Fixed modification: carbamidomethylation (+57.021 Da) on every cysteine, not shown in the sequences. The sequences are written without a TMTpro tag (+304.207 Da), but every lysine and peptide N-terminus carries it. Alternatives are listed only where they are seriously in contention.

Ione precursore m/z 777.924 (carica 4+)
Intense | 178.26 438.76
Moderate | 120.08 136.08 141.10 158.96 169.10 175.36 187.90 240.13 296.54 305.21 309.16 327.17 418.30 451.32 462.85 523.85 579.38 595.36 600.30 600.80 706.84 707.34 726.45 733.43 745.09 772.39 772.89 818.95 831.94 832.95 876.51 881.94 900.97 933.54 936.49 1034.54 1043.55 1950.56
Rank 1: LPEQELSRADEVEALTFPPSSGK
Chance of being right: 0.90
Mods: only the fixed ones
Formula: C125[13C]14H224N30[15N]4O45
Calculated mass: 3107.6636 Da
Share of listed intensity explained: 31%
Bond coverage: 6 of 22
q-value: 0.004
From protein: Striatin (Strn, O55106)
Precursor neutral mass: 3107.667 Da
Order taken from the database: P2-E13, L15-T16, P18-G22
Matched peaks:
y(6)++: 438.76
immonium F: 120.08
b(14)++: 936.49
b(16)-H2O++: 1034.54
y(6): 876.51
y(1): 451.32
b(13)++: 900.97
cleaved tag: 305.21
b(16)++: 1043.55
b(1): 418.30

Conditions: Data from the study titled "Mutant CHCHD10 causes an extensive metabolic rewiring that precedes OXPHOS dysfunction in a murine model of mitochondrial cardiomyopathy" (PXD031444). The sample derives from Mus musculus. Protein digestion was performed with trypsin. The spectra come from Orbitrap Fusion Lumos, and fragmentation was by HCD.